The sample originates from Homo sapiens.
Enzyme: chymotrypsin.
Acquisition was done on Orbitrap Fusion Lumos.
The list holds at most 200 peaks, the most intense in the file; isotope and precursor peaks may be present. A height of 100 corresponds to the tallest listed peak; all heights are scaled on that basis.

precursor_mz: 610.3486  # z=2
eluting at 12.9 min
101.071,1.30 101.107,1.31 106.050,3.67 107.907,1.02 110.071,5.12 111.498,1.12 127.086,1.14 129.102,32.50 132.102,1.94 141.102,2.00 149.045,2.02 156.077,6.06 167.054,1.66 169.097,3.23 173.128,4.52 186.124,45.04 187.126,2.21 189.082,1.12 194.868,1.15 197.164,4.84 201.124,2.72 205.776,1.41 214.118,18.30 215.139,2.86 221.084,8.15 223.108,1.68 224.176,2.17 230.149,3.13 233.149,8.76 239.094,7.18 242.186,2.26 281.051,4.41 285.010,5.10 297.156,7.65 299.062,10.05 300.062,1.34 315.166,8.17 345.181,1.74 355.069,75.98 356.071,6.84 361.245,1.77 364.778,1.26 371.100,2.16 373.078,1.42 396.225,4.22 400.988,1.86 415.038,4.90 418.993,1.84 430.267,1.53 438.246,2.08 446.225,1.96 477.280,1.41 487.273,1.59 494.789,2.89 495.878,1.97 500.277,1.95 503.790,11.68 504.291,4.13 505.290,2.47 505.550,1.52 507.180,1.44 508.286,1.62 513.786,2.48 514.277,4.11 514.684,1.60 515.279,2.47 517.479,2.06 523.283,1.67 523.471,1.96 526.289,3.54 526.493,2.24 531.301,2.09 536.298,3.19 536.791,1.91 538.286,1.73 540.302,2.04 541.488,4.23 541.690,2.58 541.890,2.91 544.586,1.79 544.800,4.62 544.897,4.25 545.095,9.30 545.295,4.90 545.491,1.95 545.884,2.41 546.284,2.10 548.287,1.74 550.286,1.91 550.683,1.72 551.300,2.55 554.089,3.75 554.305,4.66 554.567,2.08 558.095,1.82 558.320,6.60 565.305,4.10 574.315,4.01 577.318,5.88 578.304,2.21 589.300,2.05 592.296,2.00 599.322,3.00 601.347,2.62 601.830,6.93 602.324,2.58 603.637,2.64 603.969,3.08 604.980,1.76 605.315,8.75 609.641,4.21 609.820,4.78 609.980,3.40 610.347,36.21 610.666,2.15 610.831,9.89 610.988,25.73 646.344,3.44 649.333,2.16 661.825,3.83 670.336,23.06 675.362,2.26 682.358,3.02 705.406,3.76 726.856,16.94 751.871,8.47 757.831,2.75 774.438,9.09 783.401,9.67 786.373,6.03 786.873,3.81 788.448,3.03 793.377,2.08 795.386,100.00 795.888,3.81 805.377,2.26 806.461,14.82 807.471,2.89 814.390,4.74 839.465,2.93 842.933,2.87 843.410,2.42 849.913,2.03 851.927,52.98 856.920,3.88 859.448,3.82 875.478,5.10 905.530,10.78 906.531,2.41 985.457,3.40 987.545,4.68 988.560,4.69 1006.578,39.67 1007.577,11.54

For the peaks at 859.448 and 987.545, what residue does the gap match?
The gap comes to 128.097. The residue that fits is lysine (K), residue mass 128.095.

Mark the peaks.
* 132.102 = y1
* 233.149 = y2
* 361.245 = y3
* 577.318 = y5
* 806.461 = y7
* 905.530 = y8
* 1006.578 = y9
* 503.790 = y9^2
* 214.118 = b2
* 315.166 = b3
* 859.448 = b8
* 987.545 = b9
* 544.800 = b10^2
* 215.139 = y2-H2O
* 788.448 = y7-H2O
* 988.560 = y9-H2O
* 494.789 = y9-H2O^2
* 297.156 = b3-H2O
* 396.225 = b4-H2O
* 186.124 = a2
* 601.347 = precursor-H2O^2
* 601.830 = precursor-NH3^2
* 610.347 = precursor^2
* 430.267 = internal-TVTK
* 446.225 = internal-TKTD
* 101.107 = K immonium
* 187.126 = a2 iso1
* 504.291 = y9^2 iso1
* 807.471 = y7 iso1
* 906.531 = y8 iso1
* 1007.577 = y9 iso1

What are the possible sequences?
NVTVTKTDKTL 99%

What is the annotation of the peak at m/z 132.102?
It is y1 at m/z 132.102: the last residue (L), charge 1+.

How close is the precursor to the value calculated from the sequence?
Since the calculated m/z is 610.3483, the error works out to +0.6 ppm.